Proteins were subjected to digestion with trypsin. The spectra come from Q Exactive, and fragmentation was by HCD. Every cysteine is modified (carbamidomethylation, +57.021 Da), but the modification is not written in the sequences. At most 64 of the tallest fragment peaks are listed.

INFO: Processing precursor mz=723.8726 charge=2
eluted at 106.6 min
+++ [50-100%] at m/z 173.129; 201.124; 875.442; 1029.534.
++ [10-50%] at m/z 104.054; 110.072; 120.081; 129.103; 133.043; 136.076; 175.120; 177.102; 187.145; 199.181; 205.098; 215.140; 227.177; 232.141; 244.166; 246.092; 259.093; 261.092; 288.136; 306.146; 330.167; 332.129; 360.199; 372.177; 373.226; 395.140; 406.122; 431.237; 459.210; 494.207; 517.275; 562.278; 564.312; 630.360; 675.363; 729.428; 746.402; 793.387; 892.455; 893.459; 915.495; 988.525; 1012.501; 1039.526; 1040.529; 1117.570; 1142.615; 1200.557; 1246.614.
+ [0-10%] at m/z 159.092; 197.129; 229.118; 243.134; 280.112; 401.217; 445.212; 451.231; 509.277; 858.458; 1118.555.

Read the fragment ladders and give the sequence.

With a charge of 2+, the precursor at m/z 723.8726 amounts to 1445.731 Da as a neutral molecule.

y series, read from the C-terminus, beginning at water plus a proton (19.018):
y1 175.120: +156.102 = R
y2 232.141: +57.021 = G
y3 360.199: +128.058 = Q
y4 431.237: +71.038 = A
y5 562.278: +131.041 = M
y6 675.363: +113.085 = L/I
y7 746.402: +71.039 = A
y8 875.442: +129.040 = E
y9 988.525: +113.083 = L/I
y10 1117.570: +129.045 = E
y11 1246.614: +129.044 = E
Beyond the last y ion, up to the whole peptide (MH+): 200.12 = a gap, perhaps L/I + S, or T + V

With a proton (1.007) as the starting point, the b ladder from the N-terminus reads:
b2 201.124: +200.117 = a gap, perhaps L/I + S, or T + V
b3 330.167: +129.043 = E
b4 459.210: +129.043 = E

Putting the steps together: <200.117>EELEALMAQGR. This is not a full sequence. Each L may be isoleucine.

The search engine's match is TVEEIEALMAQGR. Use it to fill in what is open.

200.117: TV, 200.116 by calculation
Its calculated mass is 1445.718 Da, and the precursor gives 1445.731.

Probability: 99%
Fragment annotation: 104.05 immonium M | 173.13 a2 | 175.12 y1 | 201.12 b2 | 215.14 int. EI-CO | 229.12 int. VE | 232.14 y2 | 243.13 int. EI | 259.09 int. EE | 330.17 b3 | 360.20 y3 | 372.18 int. EEI | 431.24 y4 | 445.21 int. EALM | 459.21 b4 | 562.28 y5 | 675.36 y6 | 746.40 y7 | 875.44 y8 | 988.53 y9 | 1117.57 y10 | 1246.61 y11